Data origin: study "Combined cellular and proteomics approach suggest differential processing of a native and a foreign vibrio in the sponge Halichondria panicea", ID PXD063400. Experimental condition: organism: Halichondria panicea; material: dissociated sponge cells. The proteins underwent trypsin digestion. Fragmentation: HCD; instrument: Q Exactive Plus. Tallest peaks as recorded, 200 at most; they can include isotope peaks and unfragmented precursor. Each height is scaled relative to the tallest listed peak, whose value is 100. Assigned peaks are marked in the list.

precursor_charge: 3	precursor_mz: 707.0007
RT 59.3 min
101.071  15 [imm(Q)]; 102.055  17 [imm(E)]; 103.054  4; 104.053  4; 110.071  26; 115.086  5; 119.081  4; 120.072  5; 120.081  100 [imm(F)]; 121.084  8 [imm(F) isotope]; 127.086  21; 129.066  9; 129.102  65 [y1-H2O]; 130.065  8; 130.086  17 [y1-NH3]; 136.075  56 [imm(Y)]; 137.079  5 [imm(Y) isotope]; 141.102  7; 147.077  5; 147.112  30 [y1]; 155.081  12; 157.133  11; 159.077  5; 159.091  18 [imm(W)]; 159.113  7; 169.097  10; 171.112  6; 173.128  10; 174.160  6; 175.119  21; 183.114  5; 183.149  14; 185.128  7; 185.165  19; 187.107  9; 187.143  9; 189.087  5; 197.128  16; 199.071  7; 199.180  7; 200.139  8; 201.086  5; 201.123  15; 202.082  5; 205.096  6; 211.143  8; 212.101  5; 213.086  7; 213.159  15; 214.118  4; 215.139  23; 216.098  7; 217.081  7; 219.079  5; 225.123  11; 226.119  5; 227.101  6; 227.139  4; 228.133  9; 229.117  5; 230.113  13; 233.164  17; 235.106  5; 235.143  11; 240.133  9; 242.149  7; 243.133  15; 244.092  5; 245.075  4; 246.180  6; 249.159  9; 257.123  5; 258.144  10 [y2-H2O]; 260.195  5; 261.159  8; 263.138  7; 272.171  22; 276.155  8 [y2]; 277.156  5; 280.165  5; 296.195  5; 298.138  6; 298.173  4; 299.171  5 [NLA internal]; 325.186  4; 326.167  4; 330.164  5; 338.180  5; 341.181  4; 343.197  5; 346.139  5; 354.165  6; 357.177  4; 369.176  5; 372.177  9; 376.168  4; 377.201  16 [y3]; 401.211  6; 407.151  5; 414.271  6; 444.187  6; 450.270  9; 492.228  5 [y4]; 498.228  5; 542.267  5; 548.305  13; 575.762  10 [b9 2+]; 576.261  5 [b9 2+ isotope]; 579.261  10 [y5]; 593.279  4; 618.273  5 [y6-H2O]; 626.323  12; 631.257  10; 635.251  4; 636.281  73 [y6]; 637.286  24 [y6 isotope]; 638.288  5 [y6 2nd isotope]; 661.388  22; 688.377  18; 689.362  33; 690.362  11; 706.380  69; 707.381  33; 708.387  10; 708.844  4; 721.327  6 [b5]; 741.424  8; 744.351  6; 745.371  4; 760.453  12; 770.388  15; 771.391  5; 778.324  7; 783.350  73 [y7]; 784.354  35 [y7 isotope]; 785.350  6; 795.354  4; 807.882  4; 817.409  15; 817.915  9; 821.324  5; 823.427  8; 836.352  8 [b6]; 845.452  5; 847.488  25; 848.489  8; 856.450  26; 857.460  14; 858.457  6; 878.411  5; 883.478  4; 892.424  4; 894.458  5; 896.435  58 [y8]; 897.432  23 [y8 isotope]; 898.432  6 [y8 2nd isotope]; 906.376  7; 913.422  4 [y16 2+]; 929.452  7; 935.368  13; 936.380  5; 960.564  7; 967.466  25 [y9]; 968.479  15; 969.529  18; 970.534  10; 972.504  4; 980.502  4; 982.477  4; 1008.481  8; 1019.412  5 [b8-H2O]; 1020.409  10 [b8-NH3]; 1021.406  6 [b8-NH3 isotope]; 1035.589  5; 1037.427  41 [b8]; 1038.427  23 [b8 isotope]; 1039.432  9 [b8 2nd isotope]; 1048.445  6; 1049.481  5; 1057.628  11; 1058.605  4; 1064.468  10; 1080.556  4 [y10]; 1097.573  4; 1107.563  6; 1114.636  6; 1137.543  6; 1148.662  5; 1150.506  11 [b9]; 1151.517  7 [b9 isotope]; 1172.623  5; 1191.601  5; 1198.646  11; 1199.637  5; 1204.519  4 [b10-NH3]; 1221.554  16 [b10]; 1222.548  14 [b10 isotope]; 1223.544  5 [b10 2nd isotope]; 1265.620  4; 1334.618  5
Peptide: KYDWQDSNLALFGSDTEK at M+2 (confidence 0.99)
Mods: none
Chemical formula: C94H137N23O33
Calculated monoisotopic mass: 2115.9749 Da
Intensity explained: 40%
Backbone bonds with an ion: 13 of 17
Order not fixed by the main ion series: K1-Y2, D3-Q5, S7-N8